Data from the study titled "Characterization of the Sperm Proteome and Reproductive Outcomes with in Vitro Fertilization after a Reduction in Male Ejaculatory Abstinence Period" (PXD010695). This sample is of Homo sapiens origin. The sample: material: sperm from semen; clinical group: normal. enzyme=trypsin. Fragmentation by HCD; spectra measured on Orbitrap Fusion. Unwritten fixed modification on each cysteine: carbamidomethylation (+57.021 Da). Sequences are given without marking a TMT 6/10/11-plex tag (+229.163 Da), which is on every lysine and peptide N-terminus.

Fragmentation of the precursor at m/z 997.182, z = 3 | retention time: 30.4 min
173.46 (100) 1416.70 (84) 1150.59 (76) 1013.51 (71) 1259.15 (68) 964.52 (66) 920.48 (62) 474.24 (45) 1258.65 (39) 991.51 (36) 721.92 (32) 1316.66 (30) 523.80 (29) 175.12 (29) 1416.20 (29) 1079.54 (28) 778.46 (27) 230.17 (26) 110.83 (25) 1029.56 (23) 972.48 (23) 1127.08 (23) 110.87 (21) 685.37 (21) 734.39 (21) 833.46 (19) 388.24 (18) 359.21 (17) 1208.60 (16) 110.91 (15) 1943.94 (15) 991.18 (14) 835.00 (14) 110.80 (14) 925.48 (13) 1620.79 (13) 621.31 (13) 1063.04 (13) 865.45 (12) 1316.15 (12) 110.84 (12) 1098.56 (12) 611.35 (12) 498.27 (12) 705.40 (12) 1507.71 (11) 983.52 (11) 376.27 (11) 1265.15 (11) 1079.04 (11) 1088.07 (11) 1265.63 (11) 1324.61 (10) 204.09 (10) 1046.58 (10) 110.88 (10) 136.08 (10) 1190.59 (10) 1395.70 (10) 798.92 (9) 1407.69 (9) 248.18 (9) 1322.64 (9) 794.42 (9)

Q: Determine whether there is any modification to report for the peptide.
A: No, none to report.

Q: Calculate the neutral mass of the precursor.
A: Applying (m/z − 1.00728) × 3 yields 2988.524 Da.

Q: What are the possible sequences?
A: EDFLVGRPPELGQGDADVAGYLQSAR [firm]

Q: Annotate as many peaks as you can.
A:
- Imm-Y, 136.08
- y1, 175.12
- cleaved tag, 230.17
- b1, 359.21
- b2, 474.24
- b7(2+), 523.80
- b3, 621.31
- b10(2+), 685.37
- b4, 734.39
- y7, 794.42
- b5, 833.46
- y8, 865.45
- b15(2+), 920.48
- y9, 964.52
- y19(2+), 972.48
- p-H2O(3+), 991.18
- p-NH3(3+), 991.51
- b17(2+), 1013.51
- b7-NH3, 1029.56
- b7, 1046.58
- b18(2+), 1063.04
- y21(2+), 1079.04
- y10, 1079.54
- b19(2+), 1098.56
- b20(2+), 1127.08
- y11, 1150.59
- b21(2+), 1208.60
- y24(2+), 1258.65
- y24(2+)+i, 1259.15
- b22(2+), 1265.15
- y12, 1265.63
- y25(2+), 1316.15
- y25(2+)+i, 1316.66
- y13, 1322.64
- y15, 1507.71
- y16, 1620.79
- y19, 1943.94

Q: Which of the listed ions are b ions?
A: b1, b2, b3, b4, b5, b7, b10, b15, b17, b18, b19, b20, b21 and b22.